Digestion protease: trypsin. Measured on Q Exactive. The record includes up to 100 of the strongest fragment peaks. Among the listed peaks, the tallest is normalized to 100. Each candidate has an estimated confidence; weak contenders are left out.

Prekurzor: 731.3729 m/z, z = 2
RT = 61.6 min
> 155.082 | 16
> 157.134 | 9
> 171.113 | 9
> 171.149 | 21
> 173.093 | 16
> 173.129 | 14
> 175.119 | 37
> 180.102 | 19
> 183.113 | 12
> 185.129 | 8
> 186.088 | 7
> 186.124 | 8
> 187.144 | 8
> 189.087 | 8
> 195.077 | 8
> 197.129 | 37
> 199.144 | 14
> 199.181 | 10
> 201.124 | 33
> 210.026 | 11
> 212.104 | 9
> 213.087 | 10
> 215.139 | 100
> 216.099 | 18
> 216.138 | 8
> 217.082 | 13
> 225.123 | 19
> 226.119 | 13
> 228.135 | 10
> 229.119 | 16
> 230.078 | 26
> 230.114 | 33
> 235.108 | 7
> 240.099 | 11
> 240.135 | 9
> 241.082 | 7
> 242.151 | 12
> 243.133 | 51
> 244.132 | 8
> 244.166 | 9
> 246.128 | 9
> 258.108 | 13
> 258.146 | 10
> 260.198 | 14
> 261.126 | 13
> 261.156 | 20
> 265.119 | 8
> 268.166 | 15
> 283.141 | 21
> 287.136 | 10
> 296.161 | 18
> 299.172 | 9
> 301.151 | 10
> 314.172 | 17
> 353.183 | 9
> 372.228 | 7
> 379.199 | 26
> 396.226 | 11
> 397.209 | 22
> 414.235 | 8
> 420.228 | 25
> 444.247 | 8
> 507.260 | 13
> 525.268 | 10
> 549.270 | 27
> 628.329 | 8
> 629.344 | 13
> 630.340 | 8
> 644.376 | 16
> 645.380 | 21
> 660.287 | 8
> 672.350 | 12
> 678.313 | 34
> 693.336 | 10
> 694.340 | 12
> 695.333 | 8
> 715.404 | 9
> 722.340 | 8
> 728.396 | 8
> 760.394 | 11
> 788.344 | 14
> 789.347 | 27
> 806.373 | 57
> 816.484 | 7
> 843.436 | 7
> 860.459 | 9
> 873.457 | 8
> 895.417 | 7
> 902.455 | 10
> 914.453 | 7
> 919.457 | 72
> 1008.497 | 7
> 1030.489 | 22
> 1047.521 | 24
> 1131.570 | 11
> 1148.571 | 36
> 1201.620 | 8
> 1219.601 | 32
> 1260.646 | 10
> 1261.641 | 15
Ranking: {"ELATQIQEEC[Carbamidomethyl]IK": "firm"}
Precursor error: +9.0 ppm
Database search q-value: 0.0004
Measured neutral mass: 1460.731 Da
Residues whose order the peaks leave open: E1-L2, I11-K12
Labelled peaks: a2 = 215.139; y7 = 919.457; y6 = 806.373; b2 = 243.133; y9 = 1148.571; y5 = 678.313; y10 = 1219.601; y4 = 549.270; y6-NH3 = 789.347; y3 = 420.228; y8 = 1047.521; b4-H2O = 397.209; y8-NH3 = 1030.489; int(ATQ-H2O) = 283.141; b2-H2O = 225.123; b3-H2O = 296.161; b3 = 314.172; y2 = 260.198; b5-H2O = 525.268; int(ATQ) = 301.151; int(LATQ) = 414.235